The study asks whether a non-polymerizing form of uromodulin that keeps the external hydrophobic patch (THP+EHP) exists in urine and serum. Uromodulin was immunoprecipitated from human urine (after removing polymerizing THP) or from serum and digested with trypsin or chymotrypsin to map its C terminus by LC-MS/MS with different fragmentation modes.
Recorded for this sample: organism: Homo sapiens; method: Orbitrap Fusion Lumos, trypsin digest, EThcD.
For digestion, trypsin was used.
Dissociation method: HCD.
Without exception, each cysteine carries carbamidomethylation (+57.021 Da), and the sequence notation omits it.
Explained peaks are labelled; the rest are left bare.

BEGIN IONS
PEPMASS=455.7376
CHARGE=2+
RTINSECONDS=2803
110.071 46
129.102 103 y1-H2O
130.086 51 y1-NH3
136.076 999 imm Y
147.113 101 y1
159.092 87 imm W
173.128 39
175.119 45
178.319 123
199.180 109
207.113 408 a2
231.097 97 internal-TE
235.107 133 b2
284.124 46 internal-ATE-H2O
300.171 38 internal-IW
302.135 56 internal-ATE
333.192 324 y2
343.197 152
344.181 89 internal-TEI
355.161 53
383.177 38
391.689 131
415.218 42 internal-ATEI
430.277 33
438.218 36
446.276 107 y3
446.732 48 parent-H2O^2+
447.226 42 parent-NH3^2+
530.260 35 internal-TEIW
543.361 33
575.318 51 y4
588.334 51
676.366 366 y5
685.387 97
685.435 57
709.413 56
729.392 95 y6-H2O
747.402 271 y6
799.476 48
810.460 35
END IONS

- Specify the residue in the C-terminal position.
  Lysine, K.

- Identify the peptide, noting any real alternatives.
  YATEIWK
Probability correct: 99%

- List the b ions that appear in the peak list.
  b2.